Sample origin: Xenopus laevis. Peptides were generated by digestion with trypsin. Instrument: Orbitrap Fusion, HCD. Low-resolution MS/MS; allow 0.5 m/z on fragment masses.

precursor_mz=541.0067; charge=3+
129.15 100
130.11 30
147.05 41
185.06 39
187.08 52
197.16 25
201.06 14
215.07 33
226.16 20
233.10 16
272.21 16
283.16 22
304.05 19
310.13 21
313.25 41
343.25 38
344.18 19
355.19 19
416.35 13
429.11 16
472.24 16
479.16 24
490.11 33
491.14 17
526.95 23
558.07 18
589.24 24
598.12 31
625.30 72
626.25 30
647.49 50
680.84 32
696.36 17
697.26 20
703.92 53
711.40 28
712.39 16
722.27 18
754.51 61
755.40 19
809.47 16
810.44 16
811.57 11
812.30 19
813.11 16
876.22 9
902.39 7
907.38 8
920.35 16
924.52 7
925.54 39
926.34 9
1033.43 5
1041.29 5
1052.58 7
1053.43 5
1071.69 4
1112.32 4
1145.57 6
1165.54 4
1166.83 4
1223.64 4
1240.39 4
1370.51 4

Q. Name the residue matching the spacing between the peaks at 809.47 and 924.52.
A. They sit 115.05 apart, and that matches aspartate (D) (residue mass 115.03).

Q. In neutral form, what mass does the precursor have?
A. It comes to 1619.998 Da, via (m/z − 1.00728) × 3.

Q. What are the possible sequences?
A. ITLAGLKDLAPGKPVK
Posterior probability: 99%

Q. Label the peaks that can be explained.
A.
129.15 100 ?
130.11 30 ?
147.05 41 y1
185.06 39 ?
187.08 52 a2
197.16 25 b2-H2O
201.06 14 ?
215.07 33 b2
226.16 20 ?
233.10 16 ?
272.21 16 ?
283.16 22 ?
304.05 19 ?
310.13 21 b3-H2O
313.25 41 y6^2
343.25 38 y3
344.18 19 ?
355.19 19 ?
416.35 13 ?
429.11 16 ?
472.24 16 ?
479.16 24 ?
490.11 33 ?
491.14 17 ?
526.95 23 y10^2
558.07 18 ?
589.24 24 ?
598.12 31 ?
625.30 72 y6
626.25 30 y6 13C
647.49 50 y13^2
680.84 32 ?
696.36 17 y7
697.26 20 b7
703.92 53 y14^2
711.40 28 ?
712.39 16 ?
722.27 18 ?
754.51 61 y15^2
755.40 19 ?
809.47 16 y8
810.44 16 ?
811.57 11 ?
812.30 19 b8
813.11 16 ?
876.22 9 ?
902.39 7 ?
907.38 8 ?
920.35 16 ?
924.52 7 y9
925.54 39 b9
926.34 9 b9 13C
1033.43 5 ?
1041.29 5 ?
1052.58 7 y10
1053.43 5 y10 13C
1071.69 4 ?
1112.32 4 ?
1145.57 6 ?
1165.54 4 y11
1166.83 4 ?
1223.64 4 ?
1240.39 4 ?
1370.51 4 ?

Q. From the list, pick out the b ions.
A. b2, b7, b8 and b9.

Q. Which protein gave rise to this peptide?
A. Aconitate hydratase, mitochondrial (aco2.L, Q9PUG0), residues 800 to 815; the same sequence is also encoded elsewhere (other genes: 2).